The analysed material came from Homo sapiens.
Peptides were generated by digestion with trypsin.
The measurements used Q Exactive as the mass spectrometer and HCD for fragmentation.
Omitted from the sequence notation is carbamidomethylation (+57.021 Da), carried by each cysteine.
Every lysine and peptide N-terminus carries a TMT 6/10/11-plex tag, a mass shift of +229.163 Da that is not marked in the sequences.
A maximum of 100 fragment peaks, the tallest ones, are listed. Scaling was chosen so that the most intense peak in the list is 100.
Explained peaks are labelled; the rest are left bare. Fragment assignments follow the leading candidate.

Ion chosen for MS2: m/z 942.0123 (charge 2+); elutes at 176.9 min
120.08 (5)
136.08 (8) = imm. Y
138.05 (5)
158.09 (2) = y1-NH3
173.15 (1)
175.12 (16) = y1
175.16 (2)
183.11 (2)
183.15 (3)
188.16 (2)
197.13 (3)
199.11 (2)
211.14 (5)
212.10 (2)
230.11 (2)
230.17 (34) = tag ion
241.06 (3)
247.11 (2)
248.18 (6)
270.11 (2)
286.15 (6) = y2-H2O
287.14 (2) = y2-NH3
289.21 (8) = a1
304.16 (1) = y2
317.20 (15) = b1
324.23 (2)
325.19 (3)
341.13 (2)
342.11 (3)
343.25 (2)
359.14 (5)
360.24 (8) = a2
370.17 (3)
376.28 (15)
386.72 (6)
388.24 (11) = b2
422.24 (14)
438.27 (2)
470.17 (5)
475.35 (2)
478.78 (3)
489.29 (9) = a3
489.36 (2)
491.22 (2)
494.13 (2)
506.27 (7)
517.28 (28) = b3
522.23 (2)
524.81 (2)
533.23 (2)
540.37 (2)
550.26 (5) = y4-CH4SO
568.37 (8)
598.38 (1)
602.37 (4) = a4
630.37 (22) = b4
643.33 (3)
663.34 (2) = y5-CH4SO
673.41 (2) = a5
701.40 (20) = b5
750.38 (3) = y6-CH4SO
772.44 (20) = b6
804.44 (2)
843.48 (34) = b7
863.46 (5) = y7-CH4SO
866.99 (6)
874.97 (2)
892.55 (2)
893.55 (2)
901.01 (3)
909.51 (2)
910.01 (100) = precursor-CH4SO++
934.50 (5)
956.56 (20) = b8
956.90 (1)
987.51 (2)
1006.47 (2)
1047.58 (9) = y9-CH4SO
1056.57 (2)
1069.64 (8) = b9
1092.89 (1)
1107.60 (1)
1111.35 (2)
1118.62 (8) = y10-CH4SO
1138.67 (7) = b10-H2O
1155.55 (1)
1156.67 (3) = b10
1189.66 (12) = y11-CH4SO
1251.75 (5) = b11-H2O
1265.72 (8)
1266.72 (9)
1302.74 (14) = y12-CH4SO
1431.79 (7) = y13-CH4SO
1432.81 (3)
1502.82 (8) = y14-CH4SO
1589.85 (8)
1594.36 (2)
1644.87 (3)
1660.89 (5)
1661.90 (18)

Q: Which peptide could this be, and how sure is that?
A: SAELAAALLSIYM(ox)ER
Estimated confidence: very high
Next best: none in contention

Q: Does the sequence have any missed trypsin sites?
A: None.

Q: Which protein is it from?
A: Extended synaptotagmin-1 (ESYT1, Q9BSJ8), residues 792 to 806.

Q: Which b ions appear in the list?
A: b1, b2, b3, b4, b5, b6, b7, b8, b9 and b10.

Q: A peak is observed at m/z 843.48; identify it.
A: The identity of the m/z 843.48 peak is b7: the first 7 residues (SAELAAA), charge 1+.